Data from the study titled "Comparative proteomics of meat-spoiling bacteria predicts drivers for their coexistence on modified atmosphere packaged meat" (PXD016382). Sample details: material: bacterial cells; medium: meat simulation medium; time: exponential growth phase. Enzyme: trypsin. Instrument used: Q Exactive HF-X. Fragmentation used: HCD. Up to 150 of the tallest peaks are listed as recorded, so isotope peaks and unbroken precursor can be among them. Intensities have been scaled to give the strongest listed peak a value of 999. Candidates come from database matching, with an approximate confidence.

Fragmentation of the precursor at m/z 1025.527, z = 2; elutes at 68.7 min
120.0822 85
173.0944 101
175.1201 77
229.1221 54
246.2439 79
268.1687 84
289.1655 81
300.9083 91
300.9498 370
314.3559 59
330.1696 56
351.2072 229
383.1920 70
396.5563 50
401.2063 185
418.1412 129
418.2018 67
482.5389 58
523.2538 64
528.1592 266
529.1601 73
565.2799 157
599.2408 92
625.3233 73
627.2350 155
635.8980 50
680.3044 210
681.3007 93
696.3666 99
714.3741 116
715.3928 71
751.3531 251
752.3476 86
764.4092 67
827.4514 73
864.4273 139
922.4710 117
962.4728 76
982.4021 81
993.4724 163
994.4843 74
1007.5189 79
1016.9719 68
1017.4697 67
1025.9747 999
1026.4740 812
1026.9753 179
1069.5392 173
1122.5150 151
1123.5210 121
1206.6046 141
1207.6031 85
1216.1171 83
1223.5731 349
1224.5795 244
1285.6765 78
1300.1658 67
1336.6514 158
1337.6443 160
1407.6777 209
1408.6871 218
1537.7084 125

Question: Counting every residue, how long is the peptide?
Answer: 18 amino acid residues.

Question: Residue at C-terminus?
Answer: R, that is, arginine.

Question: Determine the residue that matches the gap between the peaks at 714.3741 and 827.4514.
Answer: The gap amounts to 113.0773; the matching residue is leucine or isoleucine (L/I) at residue mass 113.0841.

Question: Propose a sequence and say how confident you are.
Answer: ATLDLEALTEEIADFENR, 90%

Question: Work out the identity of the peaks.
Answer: y10 (1223.5731) | y6 (751.3531) | y10+i (1224.5795) | y12+i (1408.6871) | y5 (680.3044) | y12 (1407.6777) | b4 (401.2063) | y8 (993.4724) | y11+i (1337.6443) | y11 (1336.6514) | y4 (565.2799) | y9 (1122.5150) | y7 (864.4273) | y9+i (1123.5210) | b7 (714.3741) | b2 (173.0944) | b7-H2O (696.3666) | Imm-F (120.0822) | b3-H2O (268.1687) | y2 (289.1655) | y1 (175.1201) | y8+i (994.4843) | b6-H2O (625.3233) | b8 (827.4514) | b4-H2O (383.1920) | y3 (418.2018) | internal TLD (330.1696) | internal LD (229.1221)

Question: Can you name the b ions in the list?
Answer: b2, b4, b7 and b8.